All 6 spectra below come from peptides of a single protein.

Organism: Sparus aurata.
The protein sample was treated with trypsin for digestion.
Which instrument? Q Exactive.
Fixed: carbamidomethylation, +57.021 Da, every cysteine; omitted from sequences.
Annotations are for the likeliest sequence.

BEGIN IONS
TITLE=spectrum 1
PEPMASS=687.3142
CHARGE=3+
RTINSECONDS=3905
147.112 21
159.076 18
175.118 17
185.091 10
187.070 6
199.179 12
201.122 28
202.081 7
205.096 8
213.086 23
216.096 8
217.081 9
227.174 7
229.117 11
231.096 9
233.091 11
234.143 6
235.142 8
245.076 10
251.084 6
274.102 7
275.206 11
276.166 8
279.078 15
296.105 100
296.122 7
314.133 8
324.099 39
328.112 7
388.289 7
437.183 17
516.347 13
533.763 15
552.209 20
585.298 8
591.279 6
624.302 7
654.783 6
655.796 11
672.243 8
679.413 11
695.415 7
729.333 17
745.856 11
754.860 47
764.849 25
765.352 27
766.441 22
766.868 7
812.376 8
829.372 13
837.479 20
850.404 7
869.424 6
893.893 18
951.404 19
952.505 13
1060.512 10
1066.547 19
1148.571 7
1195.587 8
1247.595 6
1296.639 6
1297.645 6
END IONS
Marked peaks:
147.11	y1 +K
275.21	y2 +K
388.29	y3 +L
516.35	y5 +GA
679.41	y6 +Y
766.44	y7 +S
837.48	y8 +A
952.51	y9 +D
1066.55	y10 +N
1195.59	y11 +E
1296.64	y12 +T
754.86	y14++ +PD
812.38	y15++ +D
324.10	b2 +CY
437.18	b3 +L
552.21	b4 +D
745.86	y14-H2O++
296.11	a2
159.08	internal AS
185.09	internal DP-CO
187.07	internal DA
201.12	internal LD-CO
213.09	internal DP
217.08	internal DT
229.12	internal LD
231.10	internal TE
274.10	internal DAS
296.12	internal PDT-H2O
314.13	internal PDT
328.11	internal DPD
672.24	internal PDTEND
1297.65	y12 iso1
Potential peptides:
1. CYLDPDTENDASYGALKK, probability 0.99

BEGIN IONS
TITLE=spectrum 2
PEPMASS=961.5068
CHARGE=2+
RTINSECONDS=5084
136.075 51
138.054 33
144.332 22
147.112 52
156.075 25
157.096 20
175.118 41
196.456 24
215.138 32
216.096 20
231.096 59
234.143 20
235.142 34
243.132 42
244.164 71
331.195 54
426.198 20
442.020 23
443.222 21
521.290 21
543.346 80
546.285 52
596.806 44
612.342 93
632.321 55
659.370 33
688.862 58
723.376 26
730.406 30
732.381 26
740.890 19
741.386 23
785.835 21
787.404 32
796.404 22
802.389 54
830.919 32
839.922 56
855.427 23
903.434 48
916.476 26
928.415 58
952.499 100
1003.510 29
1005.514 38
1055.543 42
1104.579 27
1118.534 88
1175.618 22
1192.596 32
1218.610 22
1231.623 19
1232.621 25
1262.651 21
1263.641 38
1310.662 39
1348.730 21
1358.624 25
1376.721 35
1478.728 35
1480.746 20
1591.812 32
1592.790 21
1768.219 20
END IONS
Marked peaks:
147.11	y1 +K
244.16	y2 +P
331.20	y3 +S
546.29	y5 +SQ
659.37	y6 +L
730.41	y7 +A
1310.66	y12
612.34	b5
741.39	b6 +E
855.43	b7 +N
1055.54	b9 +LS
1192.60	b10 +H
596.81	b10++
1263.64	b11 +A
632.32	b11++
1376.72	b12 +L
688.86	b12++
732.38	b13++ +S
1591.81	b14 +Q
796.40	b14++
839.92	b15++ +S
723.38	b6-H2O
787.40	b14-H2O++
830.92	b15-H2O++
1348.73	a12
952.50	precursor-H2O++
216.10	internal SQ
Potential peptides:
1. RNLLDENLSHALSQSPK, probability 0.99

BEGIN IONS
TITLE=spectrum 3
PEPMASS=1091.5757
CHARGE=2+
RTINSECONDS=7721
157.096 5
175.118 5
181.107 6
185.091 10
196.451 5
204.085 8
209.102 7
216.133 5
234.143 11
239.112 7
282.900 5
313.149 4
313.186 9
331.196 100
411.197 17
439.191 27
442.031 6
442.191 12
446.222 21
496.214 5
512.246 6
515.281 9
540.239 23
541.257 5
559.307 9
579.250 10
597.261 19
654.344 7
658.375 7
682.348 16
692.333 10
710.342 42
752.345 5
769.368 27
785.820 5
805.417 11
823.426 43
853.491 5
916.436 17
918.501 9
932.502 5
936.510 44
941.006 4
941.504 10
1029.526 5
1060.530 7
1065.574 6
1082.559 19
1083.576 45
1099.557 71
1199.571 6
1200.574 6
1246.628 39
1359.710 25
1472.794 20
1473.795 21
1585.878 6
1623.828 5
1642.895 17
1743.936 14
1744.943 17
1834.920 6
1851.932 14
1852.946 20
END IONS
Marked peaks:
234.14	y2 +SK
331.20	y3 +P
446.22	y4 +D
559.31	y5 +L
658.38	y6 +V
1099.56	y10
1246.63	y11 +F
1359.71	y12 +L
1472.79	y13 +L
1585.88	y14 +L
1642.90	y15 +G
1743.94	y16 +T
941.01	y17++ +H
439.19	b4
540.24	b5 +T
597.26	b6 +G
710.34	b7 +L
823.43	b8 +L
936.51	b9 +L
1083.58	b10 +F
1623.83	b15
1851.93	b17 +LD
216.13	y2-H2O
313.19	y3-H2O
579.25	b6-H2O
692.33	b7-H2O
805.42	b8-H2O
918.50	b9-H2O
1065.57	b10-H2O
1834.92	b17-NH3
411.20	a4
512.25	a5
682.35	a7
1082.56	precursor-H2O++
157.10	internal PS-CO
181.11	internal AH-CO
185.09	internal PS
209.10	internal AH
239.11	internal HT
313.15	internal PTN
442.19	internal PTNE
541.26	internal PTNEV
654.34	internal PTNEVL
941.50	y17++ iso1
1473.80	y13 iso1
1744.94	y16 iso1
1852.95	b17 iso1
Potential peptides:
1. TEAHTGLLLFPTNEVLDPSK, probability 0.99

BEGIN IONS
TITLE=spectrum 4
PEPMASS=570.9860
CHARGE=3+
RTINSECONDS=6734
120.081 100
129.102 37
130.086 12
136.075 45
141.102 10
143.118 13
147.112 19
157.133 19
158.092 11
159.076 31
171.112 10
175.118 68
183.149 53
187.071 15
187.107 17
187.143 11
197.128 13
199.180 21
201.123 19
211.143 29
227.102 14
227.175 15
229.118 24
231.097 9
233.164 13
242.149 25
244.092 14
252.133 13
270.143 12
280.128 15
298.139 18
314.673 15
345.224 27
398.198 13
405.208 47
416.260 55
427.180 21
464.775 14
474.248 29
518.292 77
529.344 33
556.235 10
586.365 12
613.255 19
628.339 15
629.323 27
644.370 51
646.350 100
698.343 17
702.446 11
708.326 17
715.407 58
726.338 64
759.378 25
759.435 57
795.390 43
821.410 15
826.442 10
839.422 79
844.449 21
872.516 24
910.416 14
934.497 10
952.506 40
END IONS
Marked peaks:
175.12	y1 +R
405.21	y3 +TE
518.29	y4 +I
646.35	y5 +Q
759.44	y6 +L
872.52	y7 +L
231.10	b2 +TE
556.24	b5 +SHT
613.26	b6 +G
726.34	b7 +L
839.42	b8 +I
952.51	b9 +L
158.09	y1-NH3
628.34	y5-H2O
629.32	y5-NH3
314.67	y5-H2O++
708.33	b7-H2O
821.41	b8-H2O
934.50	b9-H2O
698.34	a7
Potential peptides:
1. TESHTGLILLQITER, probability 0.99

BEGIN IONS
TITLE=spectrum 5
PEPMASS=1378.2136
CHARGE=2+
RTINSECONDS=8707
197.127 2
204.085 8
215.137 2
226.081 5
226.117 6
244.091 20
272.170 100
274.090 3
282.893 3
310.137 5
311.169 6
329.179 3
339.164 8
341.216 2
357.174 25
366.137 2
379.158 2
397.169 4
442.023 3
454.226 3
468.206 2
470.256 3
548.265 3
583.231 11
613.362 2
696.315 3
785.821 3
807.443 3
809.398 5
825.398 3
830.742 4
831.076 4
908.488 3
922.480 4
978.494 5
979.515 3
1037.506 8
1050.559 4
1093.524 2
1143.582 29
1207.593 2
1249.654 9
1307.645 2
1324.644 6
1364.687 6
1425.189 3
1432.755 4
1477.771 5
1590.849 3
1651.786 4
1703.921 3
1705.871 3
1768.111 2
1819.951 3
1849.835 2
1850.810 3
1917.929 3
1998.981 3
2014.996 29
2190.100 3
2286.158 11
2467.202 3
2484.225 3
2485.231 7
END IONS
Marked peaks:
272.17	y2 +PR
613.36	y5 +IID
807.44	y7 +GH
908.49	y8 +T
979.52	y9 +A
1050.56	y10 +A
1249.65	y12 +AQ
1364.69	y13 +D
1477.77	y14 +L
1590.85	y15 +L
1703.92	y16 +L
2286.16	y22
1143.58	y22++
244.09	b2 +EN
357.17	b3 +L
470.26	b4 +L
1705.87	b16
2484.23	b24
226.08	b2-H2O
339.16	b3-H2O
2467.20	b24-NH3
329.18	a3
310.14	internal PPD
341.22	internal NLL
397.17	internal PPDS
468.21	internal PPDSA
583.23	internal PPDSAD
2485.23	b24 iso1
Potential peptides:
1. ENLLPPDSADLLLDAQAATGHIIDPR, probability 0.99

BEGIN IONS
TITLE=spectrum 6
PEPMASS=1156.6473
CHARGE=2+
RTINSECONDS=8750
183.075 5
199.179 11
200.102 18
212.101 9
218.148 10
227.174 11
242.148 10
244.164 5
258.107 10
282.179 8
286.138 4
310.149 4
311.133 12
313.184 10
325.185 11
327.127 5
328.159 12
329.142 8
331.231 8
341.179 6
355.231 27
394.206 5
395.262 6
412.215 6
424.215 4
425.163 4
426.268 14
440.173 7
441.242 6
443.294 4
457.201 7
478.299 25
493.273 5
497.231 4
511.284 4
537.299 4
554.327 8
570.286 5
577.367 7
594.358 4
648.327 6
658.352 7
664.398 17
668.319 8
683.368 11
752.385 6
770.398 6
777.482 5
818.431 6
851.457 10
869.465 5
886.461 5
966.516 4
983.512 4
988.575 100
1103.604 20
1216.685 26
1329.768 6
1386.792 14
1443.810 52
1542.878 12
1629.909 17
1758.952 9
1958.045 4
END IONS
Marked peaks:
218.15	y2 +AK
331.23	y3 +L
478.30	y4 +F
577.37	y5 +V
664.40	y6 +S
777.48	y7 +L
988.58	y9 +PN
1103.60	y10 +D
1216.69	y11 +L
1329.77	y12 +I
1386.79	y13 +G
1443.81	y14 +G
1542.88	y15 +V
1629.91	y16 +S
1758.95	y17 +E
1958.05	y19 +AQ
227.17	b2 +LL
355.23	b3 +Q
426.27	b4 +A
554.33	b5 +Q
683.37	b6 +E
770.40	b7 +S
869.47	b8 +V
983.51	b10 +GG
537.30	b5-NH3
752.39	b7-H2O
851.46	b8-H2O
199.18	a2
200.10	internal QA
212.10	internal PN
242.15	internal LQ
258.11	internal QE
311.13	internal AQE-H2O
313.18	internal LQA
325.19	internal PNL
327.13	internal DPN
328.16	internal QAQ
329.14	internal AQE
412.22	internal PNLS
441.24	internal LQAQ
457.20	internal QAQE
511.28	internal PNLSV
658.35	internal PNLSVF
Potential peptides:
1. LLQAQESVGGILDPNLSVFLAK, probability 0.99

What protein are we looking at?
Desmoplakin b (LOC115591463, A0A671W225).